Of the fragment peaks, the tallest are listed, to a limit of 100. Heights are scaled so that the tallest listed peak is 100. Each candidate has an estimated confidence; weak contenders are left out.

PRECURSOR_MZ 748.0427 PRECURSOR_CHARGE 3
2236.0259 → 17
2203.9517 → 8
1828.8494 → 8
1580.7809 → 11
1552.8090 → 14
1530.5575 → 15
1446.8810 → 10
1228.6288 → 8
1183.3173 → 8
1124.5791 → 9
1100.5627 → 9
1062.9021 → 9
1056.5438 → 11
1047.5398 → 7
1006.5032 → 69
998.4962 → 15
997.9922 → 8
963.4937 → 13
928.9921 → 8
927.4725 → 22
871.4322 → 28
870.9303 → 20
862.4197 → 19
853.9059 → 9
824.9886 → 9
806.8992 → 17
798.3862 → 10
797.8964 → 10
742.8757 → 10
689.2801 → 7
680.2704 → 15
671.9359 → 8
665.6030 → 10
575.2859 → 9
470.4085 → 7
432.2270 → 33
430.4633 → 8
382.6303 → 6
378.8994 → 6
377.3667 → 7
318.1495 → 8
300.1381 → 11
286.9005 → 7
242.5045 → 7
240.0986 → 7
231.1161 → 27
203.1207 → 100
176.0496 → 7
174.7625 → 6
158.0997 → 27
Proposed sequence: MVSALQQQQQQQQRQPGMK (very strong, 99%)
Mods: none
Molecular formula: C91H156N32O30S2
Bond coverage: 9 of 18
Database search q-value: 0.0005
Species: Homo sapiens
Residues the ladder does not order: M1-V2, Q11-Q15, P16-K19
Annotation: {"203.1207": "a2", "231.1161": "b2", "300.1381": "b3-H2O", "318.1495": "b3", "432.2270": "y4", "742.8757": "y12^2", "798.3862": "y13-NH3^2", "806.8992": "y13^2", "862.4197": "y14-NH3^2", "870.9303": "y14^2", "871.4322": "y14^2 isotope", "927.4725": "y15^2", "997.9922": "y17-NH3^2", "998.4962": "y17-NH3^2 isotope", "1006.5032": "y17^2", "1047.5398": "y18-NH3^2", "1100.5627": "y9", "1228.6288": "y10"}

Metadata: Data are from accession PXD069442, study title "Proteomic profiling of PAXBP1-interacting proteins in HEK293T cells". The sample under study is from Homo sapiens. Experimental condition: strain: HEK293T; material: cells; extract: in-gel tryptic digest of gel slices. The digesting enzyme was trypsin. Fragmentation: HCD; instrument: Orbitrap Fusion.